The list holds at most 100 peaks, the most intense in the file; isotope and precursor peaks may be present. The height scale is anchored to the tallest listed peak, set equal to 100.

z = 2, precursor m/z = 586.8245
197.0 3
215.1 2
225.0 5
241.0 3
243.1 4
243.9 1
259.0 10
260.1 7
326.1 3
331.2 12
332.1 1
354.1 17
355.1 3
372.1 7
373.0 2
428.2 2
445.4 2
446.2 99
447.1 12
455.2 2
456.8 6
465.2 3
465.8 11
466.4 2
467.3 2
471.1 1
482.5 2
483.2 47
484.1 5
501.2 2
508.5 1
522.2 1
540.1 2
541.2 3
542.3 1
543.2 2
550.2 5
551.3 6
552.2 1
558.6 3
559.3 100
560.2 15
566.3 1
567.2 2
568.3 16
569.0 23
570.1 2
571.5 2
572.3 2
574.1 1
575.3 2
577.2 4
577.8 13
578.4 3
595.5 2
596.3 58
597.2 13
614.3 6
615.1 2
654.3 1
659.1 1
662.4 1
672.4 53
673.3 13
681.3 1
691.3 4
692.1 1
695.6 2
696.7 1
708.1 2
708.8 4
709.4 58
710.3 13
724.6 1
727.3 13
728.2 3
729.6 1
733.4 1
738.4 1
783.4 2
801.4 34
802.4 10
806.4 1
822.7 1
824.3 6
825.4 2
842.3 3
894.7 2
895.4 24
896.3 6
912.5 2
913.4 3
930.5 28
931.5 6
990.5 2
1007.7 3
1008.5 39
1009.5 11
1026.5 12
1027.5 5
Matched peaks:
a2	215.1
b2-18	225.0
b2	243.1
y2	331.2
b3-17	354.1
b3-17 iso1	355.1
y3	446.2
y3 iso1	447.1
y7(2+)	465.8
b4-17	483.2
b4-17 iso1	484.1
y4-18	541.2
y4-18 iso1	542.3
y4	559.3
y4 iso1	560.2
precursor-18(2+)	577.8
b5-18	596.3
b5-18 iso1	597.2
b5	614.3
b5 iso1	615.1
y5	673.3
b6-18	709.4
b6-18 iso1	710.3
b6	727.3
b6 iso1	728.2
y6	802.4
b7-18	824.3
b7	842.3
y7-17	913.4
y7	930.5
y7 iso1	931.5
y8-17	1026.5
y8-17 iso1	1027.5
Matches:
#1 ELKENLDRR (confidence 95%)
#2 ELEKNLDRR (confidence 5%)
These differ by one swap of neighbours.
Chemical formula: C48H85N17O17 | Monoisotopic mass: 1171.6309 Da | Bond coverage: 6 of 8 | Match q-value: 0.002 | Neutral mass: 1171.634 Da

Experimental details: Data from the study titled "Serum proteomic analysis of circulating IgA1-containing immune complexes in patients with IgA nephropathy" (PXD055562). The biological material was derived from Homo sapiens. Sample conditions: material: blood serum; extract: polymeric IgA1 fraction. Digestion was done with trypsin. The measurements were made on LTQ Orbitrap Velos. Fragment masses are of low resolution, good to about 0.5 m/z.